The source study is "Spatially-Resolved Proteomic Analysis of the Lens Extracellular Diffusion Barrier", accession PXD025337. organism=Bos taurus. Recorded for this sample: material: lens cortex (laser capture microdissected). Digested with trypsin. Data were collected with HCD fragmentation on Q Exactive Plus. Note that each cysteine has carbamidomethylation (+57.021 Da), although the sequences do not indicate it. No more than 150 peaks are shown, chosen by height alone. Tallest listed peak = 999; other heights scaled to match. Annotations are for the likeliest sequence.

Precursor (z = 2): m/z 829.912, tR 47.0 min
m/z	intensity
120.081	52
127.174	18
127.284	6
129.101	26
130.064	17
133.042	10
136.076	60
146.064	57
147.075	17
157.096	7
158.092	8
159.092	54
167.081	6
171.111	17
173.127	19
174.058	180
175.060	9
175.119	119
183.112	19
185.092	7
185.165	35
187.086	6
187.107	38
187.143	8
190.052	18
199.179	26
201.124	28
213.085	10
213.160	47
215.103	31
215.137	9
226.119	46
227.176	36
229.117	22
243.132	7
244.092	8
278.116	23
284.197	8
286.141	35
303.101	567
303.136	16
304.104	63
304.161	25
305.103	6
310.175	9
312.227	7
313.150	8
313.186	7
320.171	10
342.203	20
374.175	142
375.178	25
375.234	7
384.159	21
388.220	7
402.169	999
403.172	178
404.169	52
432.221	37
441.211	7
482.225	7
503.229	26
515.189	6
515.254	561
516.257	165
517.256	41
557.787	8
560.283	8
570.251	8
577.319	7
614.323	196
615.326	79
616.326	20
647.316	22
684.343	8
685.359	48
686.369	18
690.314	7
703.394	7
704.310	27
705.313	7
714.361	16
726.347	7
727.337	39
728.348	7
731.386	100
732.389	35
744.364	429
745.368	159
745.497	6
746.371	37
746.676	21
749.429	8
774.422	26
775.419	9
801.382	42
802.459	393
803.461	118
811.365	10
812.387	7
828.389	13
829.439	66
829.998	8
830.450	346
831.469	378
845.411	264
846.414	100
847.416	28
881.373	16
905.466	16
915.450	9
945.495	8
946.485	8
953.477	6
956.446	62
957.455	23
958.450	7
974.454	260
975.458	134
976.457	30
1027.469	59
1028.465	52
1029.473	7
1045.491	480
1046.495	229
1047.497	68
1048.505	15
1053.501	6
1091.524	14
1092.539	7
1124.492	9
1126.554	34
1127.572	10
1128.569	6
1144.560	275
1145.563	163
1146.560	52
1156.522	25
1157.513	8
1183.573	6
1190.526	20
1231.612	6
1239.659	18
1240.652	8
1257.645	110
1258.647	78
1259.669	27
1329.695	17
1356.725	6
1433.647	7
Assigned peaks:
- y1 +R, 175.119
- y2 +E, 304.161
- y3 +Q, 432.221
- y4 +Q, 560.283
- y5 +S, 647.316
- y6 +P, 744.364
- y7 +T, 845.411
- y8 +E, 974.454
- y9 +A, 1045.491
- y10 +V, 1144.560
- y11 +L, 1257.645
- b1 +(+42.01)-M, 174.058
- b2 +E, 303.101
- b3 +V, 402.169
- b4 +L, 515.254
- b5 +V, 614.323
- b6 +A, 685.359
- b8 +ET, 915.450
- y1-NH3, 158.092
- y6-H2O, 726.347
- y6-NH3, 727.337
- y8-H2O, 956.446
- y10-H2O, 1126.554
- b3-H2O, 384.159
- a1, 146.064
- a3, 374.175
- PS-CO internal, 157.096
- PS-H2O internal, 167.081
- VA internal, 171.111
- PS internal, 185.092
- VL-CO internal, 185.165
- EV-CO internal, 201.124
- VL internal, 213.160
- EV internal, 229.117
- LVA internal, 284.197
- TPS internal, 286.141
- VLV internal, 312.227
- PSQ internal, 313.150
- EVL internal, 342.203
- PSQQ internal, 441.211
- PSQQE internal, 570.251
- b1 M+1, 175.060
- b2 M+1, 304.104
- a3 M+1, 375.178
- b3 M+1, 403.172
- b4 M+1, 516.257
- b4 M+2, 517.256
- b5 M+1, 615.326
- b5 M+2, 616.326
- y6 M+1, 745.368
- y6 M+2, 746.371
- y7 M+1, 846.414
- y7 M+2, 847.416
- y8-H2O M+1, 957.455
- y8-H2O M+2, 958.450
- y8 M+1, 975.458
- y8 M+2, 976.457
- y9 M+1, 1046.495
- y9 M+2, 1047.497
- y9 M+3, 1048.505
- y10 M+1, 1145.563
- y10 M+2, 1146.560
- y11 M+1, 1258.647
ID: (+42.01)-MEVLVAETPSQQER
Certainty: 90%
Modified residues: acetylation on the N-terminus; Explained intensity: 71%; Bond coverage: 13 of 13; Precursor neutral mass: 1657.809 Da; Stretches of unproven order: none